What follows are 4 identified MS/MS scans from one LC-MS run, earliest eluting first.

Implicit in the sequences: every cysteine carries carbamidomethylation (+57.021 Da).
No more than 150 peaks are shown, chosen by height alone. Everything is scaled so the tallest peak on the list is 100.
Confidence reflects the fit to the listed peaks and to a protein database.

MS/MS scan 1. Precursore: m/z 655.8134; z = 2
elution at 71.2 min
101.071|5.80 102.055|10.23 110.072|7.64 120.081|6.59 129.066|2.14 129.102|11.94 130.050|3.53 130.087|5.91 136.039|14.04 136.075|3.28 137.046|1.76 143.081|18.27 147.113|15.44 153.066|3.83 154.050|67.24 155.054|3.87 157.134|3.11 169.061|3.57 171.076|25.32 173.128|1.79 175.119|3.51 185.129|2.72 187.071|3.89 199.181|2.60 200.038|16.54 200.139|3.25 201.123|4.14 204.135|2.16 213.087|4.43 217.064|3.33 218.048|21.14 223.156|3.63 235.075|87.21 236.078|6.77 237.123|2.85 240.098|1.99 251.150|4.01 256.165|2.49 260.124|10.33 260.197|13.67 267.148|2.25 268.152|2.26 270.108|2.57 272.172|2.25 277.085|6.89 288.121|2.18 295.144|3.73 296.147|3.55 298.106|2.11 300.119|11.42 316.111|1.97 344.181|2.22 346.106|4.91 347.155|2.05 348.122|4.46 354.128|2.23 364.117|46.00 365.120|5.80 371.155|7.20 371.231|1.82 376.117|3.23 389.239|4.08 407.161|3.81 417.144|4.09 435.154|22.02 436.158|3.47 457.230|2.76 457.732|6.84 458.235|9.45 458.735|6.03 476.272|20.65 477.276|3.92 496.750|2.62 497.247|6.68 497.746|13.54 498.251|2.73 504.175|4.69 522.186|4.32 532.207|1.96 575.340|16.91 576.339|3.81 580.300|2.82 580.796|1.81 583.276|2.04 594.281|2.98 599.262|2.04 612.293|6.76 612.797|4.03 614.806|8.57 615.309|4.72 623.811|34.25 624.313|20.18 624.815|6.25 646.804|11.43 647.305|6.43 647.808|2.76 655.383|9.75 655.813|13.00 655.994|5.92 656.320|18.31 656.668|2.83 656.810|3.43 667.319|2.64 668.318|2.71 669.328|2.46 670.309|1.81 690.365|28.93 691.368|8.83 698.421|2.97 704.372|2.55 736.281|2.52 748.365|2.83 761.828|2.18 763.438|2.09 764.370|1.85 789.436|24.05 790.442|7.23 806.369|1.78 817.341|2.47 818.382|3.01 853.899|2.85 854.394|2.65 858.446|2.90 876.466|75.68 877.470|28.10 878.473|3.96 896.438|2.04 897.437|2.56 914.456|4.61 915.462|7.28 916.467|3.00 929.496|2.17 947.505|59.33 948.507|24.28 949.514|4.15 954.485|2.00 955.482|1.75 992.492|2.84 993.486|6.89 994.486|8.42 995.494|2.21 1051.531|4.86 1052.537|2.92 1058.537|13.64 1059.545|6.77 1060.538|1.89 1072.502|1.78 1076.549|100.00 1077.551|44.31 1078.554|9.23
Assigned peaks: 147.113 is y1 | 260.197 is y2 | 389.239 is y3 | 476.272 is y4 | 575.340 is y5 | 690.365 is y6 | 789.436 is y7 | 876.466 is y8 | 947.505 is y9 | 1076.549 is y10 | 612.293 is y11^2 | 235.075 is b2 | 364.117 is b3 | 435.154 is b4 | 522.186 is b5 | 736.281 is b7 | 129.102 is y1-H2O | 130.087 is y1-NH3 | 371.231 is y3-H2O | 929.496 is y9-H2O | 1058.537 is y10-H2O | 580.300 is y11-CH4SO^2 | 171.076 is b2-CH4SO | 217.064 is b2-H2O | 300.119 is b3-CH4SO | 346.106 is b3-H2O | 371.155 is b4-CH4SO | 417.144 is b4-H2O | 504.175 is b5-H2O | 817.341 is b8-H2O | 407.161 is a4 | 623.811 is precursor-CH4SO^2 | 646.804 is precursor-H2O^2 | 655.813 is precursor^2 | 270.108 is int. EAS-H2O | 277.085 is int. M[+15.9949]E | 288.121 is int. EAS | 348.122 is int. M[+15.9949]EA | 102.055 is imm. E | 236.078 is b2 isotope | 365.120 is b3 isotope | 436.158 is b4 isotope | 477.276 is y4 isotope | 576.339 is y5 isotope | 580.796 is y11-CH4SO^2 isotope | 612.797 is y11^2 isotope | 624.313 is precursor-CH4SO^2 isotope | 624.815 is precursor-CH4SO^2 2nd isotope | 647.305 is precursor-H2O^2 isotope | 647.808 is precursor-H2O^2 2nd isotope | 656.320 is precursor^2 isotope | 691.368 is y6 isotope | 790.442 is y7 isotope | 877.470 is y8 isotope | 878.473 is y8 2nd isotope | 948.507 is y9 isotope | 949.514 is y9 2nd isotope | 1059.545 is y10-H2O isotope | 1077.551 is y10 isotope | 1078.554 is y10 2nd isotope
First choice: SM[+15.9949]EASVDVSELK
Probability: 99%
Precursor error: +3.9 ppm
Explained intensity: 68%
Backbone bonds with an ion: 11 of 11
Order not fixed by the main ion series: none

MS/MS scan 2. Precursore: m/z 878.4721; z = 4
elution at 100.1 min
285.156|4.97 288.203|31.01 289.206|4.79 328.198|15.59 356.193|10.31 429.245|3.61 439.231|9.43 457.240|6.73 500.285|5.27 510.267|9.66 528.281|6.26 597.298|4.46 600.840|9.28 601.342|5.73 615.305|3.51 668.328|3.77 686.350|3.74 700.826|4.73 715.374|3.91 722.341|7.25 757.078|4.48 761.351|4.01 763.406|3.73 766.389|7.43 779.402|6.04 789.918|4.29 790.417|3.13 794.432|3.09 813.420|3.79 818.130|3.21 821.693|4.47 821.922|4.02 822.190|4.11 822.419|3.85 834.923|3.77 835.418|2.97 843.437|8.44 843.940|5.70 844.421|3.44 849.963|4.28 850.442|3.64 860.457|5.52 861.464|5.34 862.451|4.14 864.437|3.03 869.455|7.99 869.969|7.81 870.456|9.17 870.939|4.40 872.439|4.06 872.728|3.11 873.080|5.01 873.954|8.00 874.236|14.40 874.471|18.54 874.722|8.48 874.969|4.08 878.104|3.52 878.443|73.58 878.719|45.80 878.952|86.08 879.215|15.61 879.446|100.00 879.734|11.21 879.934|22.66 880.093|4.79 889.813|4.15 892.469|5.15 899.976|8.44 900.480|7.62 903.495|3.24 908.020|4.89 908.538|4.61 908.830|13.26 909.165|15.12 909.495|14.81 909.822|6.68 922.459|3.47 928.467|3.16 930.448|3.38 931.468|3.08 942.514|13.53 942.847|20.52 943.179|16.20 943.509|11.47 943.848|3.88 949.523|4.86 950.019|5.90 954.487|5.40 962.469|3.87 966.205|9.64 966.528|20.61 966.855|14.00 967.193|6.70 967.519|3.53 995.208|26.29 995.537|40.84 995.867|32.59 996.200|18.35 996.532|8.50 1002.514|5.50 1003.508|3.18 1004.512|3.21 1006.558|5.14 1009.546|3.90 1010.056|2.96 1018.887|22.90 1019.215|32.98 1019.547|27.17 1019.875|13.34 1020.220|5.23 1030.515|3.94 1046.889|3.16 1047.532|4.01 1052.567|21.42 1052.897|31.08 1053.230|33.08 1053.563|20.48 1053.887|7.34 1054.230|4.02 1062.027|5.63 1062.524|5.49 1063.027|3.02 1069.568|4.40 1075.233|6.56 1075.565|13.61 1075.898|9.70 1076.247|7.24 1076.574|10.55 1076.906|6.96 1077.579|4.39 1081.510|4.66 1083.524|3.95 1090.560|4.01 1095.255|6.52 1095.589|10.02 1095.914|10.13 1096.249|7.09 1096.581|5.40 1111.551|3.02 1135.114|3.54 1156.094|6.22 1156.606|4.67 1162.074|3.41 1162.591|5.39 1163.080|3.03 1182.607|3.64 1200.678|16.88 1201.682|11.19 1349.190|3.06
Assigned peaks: 288.203 is y2 | 500.285 is y4 | 903.495 is y8 | 1200.678 is y11 | 600.840 is y11^2 | 889.813 is y24^3 | 908.830 is y25^3 | 942.514 is y26^3 | 966.205 is y27^3 | 995.208 is y28^3 | 1018.887 is y29^3 | 1052.567 is y30^3 | 1076.247 is y31^3 | 1095.255 is y32^3 | 821.693 is y32^4 | 849.963 is y33^4 | 285.156 is b4 | 356.193 is b5 | 457.240 is b6 | 528.281 is b7 | 615.305 is b8 | 686.350 is b9 | 844.421 is b11 | 931.468 is b12 | 1156.094 is b24^2 | 1075.233 is b33^3 | 439.231 is b6-H2O | 510.267 is b7-H2O | 597.298 is b8-H2O | 668.328 is b9-H2O | 1090.560 is b23-H2O^2 | 328.198 is a5 | 429.245 is a6 | 873.954 is precursor-H2O^4 | 289.206 is y2 isotope | 601.342 is y11^2 isotope | 909.165 is y25^3 isotope | 909.495 is y25^3 2nd isotope | 909.822 is y25^3 3rd isotope | 942.847 is y26^3 isotope | 943.179 is y26^3 2nd isotope | 943.509 is y26^3 3rd isotope | 995.537 is y28^3 isotope | 995.867 is y28^3 2nd isotope | 996.200 is y28^3 3rd isotope | 1019.215 is y29^3 isotope | 1019.547 is y29^3 2nd isotope | 1019.875 is y29^3 3rd isotope | 1052.897 is y30^3 isotope | 1053.230 is y30^3 2nd isotope | 1053.563 is y30^3 3rd isotope | 1075.565 is b33^3 isotope | 1075.898 is b33^3 2nd isotope | 1076.574 is y31^3 isotope | 1076.906 is y31^3 2nd isotope | 1095.589 is y32^3 isotope | 1095.914 is y32^3 2nd isotope | 1096.249 is y32^3 3rd isotope | 1201.682 is y11 isotope
First choice: GGLGATASATGSEGVNLHRPQVHIPSLGFAKPDLR
Probability: 90%
Precursor error: +2.9 ppm
Explained intensity: 48%
Backbone bonds with an ion: 15 of 34
Order not fixed by the main ion series: E13-I24, P25-L27, G28-K31, P32-D33, L34-R35

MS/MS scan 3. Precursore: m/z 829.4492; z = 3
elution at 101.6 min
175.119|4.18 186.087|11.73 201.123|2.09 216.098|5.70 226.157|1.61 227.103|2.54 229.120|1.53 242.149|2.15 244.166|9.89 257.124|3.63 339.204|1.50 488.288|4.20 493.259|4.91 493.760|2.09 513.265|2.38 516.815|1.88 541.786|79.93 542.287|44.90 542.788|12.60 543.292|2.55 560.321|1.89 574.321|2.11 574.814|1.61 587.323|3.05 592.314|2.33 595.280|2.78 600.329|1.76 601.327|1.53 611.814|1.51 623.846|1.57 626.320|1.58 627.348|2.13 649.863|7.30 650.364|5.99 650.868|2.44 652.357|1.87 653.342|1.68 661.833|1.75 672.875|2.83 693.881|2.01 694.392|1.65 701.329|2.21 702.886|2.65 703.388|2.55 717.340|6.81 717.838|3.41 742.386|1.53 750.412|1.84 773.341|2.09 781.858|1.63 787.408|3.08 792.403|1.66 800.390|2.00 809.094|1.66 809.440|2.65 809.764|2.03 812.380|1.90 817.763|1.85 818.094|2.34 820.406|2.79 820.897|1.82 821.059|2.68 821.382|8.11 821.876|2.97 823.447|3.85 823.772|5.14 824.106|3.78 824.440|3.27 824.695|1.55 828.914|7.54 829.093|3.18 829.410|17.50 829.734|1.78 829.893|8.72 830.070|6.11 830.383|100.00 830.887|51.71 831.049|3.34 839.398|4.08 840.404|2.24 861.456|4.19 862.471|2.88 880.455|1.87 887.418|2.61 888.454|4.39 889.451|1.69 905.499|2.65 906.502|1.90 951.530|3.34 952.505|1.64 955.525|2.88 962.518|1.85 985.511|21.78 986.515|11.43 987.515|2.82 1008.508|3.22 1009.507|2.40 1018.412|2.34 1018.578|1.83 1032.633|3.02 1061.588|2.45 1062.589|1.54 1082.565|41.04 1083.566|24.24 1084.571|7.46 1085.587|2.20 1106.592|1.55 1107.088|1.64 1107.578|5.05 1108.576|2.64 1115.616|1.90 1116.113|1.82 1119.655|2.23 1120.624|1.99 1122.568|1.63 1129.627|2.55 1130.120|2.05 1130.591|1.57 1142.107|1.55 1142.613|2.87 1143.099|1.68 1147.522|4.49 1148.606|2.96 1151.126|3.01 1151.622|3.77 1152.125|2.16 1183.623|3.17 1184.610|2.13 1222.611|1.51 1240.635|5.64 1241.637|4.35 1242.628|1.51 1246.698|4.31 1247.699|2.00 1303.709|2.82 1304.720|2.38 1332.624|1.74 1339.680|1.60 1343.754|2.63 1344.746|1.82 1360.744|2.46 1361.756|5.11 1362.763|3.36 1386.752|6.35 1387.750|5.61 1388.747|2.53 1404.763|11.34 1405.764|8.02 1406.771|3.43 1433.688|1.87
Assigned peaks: 244.166 is y2 | 488.288 is y4 | 787.408 is y7 | 888.454 is y8 | 985.511 is y9 | 493.259 is y9^2 | 1082.565 is y10 | 541.786 is y10^2 | 1183.623 is y11 | 592.314 is y11^2 | 1240.635 is y12 | 1339.680 is y13 | 1115.616 is y21^2 | 1151.126 is y22^2 | 186.087 is b2 | 257.124 is b3 | 792.403 is b8 | 905.499 is b9 | 1018.578 is b10 | 574.321 is b11^2 | 1246.698 is b12 | 623.846 is b12^2 | 1303.709 is b13 | 652.357 is b13^2 | 1404.763 is b14 | 702.886 is b14^2 | 226.157 is y2-H2O | 1222.611 is y12-H2O | 611.814 is y12-H2O^2 | 661.833 is y13-NH3^2 | 1106.592 is y21-H2O^2 | 1142.107 is y22-H2O^2 | 1142.613 is y22-NH3^2 | 1129.627 is b11-H2O | 1130.591 is b11-NH3 | 1386.752 is b14-H2O | 693.881 is b14-H2O^2 | 823.447 is precursor-H2O^3 | 201.123 is int. EV-CO | 229.120 is int. EV | 595.280 is int. PPTGNQ | 493.760 is y9^2 isotope | 542.287 is y10^2 isotope | 542.788 is y10^2 2nd isotope | 543.292 is y10^2 3rd isotope | 703.388 is b14^2 isotope | 889.451 is y8 isotope | 906.502 is b9 isotope | 986.515 is y9 isotope | 987.515 is y9 2nd isotope | 1083.566 is y10 isotope | 1084.571 is y10 2nd isotope | 1107.088 is y21-H2O^2 isotope | 1116.113 is y21^2 isotope | 1151.622 is y22^2 isotope | 1152.125 is y22^2 2nd isotope | 1241.637 is y12 isotope | 1247.699 is b12 isotope | 1304.720 is b13 isotope | 1387.750 is b14-H2O isotope | 1388.747 is b14-H2O 2nd isotope | 1405.764 is b14 isotope | 1406.771 is b14 2nd isotope
First choice: GQAGGK[+43.0058]LHIIEVGTPPTGNQPFPK
Probability: 95%
Precursor error: +7.2 ppm
Explained intensity: 50%
Backbone bonds with an ion: 14 of 23
Order not fixed by the main ion series: G1-Q2, G4-H8, G18-Q20, P21-F22, P23-K24

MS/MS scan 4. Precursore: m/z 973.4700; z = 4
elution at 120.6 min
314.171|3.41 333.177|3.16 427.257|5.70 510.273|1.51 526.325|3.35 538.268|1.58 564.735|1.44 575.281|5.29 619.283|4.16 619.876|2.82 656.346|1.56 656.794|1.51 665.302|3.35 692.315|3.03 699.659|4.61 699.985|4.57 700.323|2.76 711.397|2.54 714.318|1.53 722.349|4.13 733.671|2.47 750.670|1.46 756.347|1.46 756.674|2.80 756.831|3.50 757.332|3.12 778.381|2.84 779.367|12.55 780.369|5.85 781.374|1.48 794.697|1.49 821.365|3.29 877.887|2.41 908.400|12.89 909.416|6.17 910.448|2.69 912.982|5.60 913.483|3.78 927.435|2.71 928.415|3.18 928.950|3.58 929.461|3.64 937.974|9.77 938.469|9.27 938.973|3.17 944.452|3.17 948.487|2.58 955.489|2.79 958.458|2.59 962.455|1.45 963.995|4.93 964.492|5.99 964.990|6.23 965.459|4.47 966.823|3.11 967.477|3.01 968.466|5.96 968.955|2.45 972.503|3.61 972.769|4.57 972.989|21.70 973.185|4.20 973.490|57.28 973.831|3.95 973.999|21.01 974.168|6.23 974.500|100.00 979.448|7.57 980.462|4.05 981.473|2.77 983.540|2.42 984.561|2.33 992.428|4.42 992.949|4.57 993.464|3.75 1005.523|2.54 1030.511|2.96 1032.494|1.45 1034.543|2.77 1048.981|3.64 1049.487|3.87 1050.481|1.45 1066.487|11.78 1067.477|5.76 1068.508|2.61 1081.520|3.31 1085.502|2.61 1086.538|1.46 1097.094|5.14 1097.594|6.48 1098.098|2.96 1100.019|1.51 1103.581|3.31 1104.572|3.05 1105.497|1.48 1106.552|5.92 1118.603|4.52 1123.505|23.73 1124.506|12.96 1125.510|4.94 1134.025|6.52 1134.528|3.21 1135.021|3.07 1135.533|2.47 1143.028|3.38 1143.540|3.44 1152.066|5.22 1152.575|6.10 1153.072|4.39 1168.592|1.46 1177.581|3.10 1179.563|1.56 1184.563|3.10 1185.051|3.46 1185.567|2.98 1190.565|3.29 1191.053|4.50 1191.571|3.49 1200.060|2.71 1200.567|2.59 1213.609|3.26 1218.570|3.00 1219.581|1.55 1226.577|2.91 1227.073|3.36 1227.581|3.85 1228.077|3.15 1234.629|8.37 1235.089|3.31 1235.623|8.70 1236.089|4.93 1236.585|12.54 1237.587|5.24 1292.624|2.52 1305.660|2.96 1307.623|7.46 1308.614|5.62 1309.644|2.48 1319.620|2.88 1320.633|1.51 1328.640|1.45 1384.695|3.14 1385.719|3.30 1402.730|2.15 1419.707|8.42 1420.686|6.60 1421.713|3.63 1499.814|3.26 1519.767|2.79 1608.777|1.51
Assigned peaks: 333.177 is y3 | 575.281 is y5 | 722.349 is y6 | 779.367 is y7 | 908.400 is y8 | 979.448 is y9 | 1066.487 is y10 | 1123.505 is y11 | 1236.585 is y12 | 1307.623 is y13 | 1420.686 is y14 | 1608.777 is y16 | 619.283 is b6 | 714.318 is b14^2 | 1085.502 is b21^2 | 1236.089 is b24^2 | 1292.624 is b25^2 | 1384.695 is b27^2 | 1105.497 is y11-H2O | 1218.570 is y12-H2O | 967.477 is y19-NH3^2 | 1319.620 is b26-NH3^2 | 968.955 is precursor-H2O^4 | 780.369 is y7 isotope | 781.374 is y7 2nd isotope | 1124.506 is y11 isotope | 1125.510 is y11 2nd isotope | 1219.581 is y12-H2O isotope | 1237.587 is y12 isotope
First choice: SVPGYDASGHVEDLAAEQNTQITSIAIGSAEGFNQADK
Probability: 90%
Precursor error: +6.8 ppm
Explained intensity: 22%
Backbone bonds with an ion: 15 of 37
Order not fixed by the main ion series: S1-D6, A7-L14, A15-Q21, T23-S24, N34-Q35, A36-K38

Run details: The sample material stems from Homo sapiens. Sample details: material: glioblastoma cell line cells. Dissociation method: HCD.